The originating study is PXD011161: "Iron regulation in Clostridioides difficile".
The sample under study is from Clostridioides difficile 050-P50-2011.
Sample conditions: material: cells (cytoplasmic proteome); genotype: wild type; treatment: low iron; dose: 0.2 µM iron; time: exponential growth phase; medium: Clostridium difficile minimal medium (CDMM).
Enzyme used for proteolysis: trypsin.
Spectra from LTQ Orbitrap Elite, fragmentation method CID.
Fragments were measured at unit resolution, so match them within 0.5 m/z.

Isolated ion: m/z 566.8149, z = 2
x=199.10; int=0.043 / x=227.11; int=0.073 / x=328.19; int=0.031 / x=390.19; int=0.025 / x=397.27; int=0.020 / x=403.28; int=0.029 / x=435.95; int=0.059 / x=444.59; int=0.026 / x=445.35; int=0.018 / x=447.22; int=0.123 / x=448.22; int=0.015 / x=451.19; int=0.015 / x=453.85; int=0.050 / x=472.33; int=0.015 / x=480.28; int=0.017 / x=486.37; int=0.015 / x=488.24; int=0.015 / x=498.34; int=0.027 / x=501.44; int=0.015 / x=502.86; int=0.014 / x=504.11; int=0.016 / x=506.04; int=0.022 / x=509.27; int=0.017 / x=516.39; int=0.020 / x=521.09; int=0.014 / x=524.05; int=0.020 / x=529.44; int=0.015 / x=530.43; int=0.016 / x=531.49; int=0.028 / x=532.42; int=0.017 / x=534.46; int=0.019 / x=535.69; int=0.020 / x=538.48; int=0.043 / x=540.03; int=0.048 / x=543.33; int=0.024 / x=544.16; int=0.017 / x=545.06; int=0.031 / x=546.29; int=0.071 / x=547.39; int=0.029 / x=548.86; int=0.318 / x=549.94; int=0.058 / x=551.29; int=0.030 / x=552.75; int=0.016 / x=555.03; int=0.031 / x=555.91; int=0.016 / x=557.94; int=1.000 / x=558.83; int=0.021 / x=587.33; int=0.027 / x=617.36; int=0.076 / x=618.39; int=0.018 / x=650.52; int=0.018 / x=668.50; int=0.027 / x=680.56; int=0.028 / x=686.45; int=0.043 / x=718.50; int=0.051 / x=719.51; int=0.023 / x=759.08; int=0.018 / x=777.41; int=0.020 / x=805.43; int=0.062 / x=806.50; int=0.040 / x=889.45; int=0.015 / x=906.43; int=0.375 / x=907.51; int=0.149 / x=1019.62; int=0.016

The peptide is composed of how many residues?
Residue count: 11.

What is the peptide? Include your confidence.
ILTSTAVGNEK
Confidence: 0.99

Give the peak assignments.
199.10 a(2); 227.11 b(2); 328.19 b(3); 390.19 y(3); 403.28 y(8)++; 447.22 y(4); 448.22 y(4) isotope; 453.85 y(9)++; 498.34 b(5)-H2O; 546.29 y(5); 547.39 y(5) isotope; 557.94 parent-H2O++; 587.33 b(6); 617.36 y(6); 618.39 y(6) isotope; 668.50 b(7)-H2O; 686.45 b(7); 718.50 y(7); 719.51 y(7) isotope; 805.43 y(8); 806.50 y(8) isotope; 906.43 y(9); 907.51 y(9) isotope

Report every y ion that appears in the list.
y3, y4, y5, y6, y7, y8 and y9.

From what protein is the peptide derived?
Fibronectin type III domain protein (NCTC13307_04848, A0A381KP94), residues 454 to 464.

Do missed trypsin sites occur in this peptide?
No missed cleavages.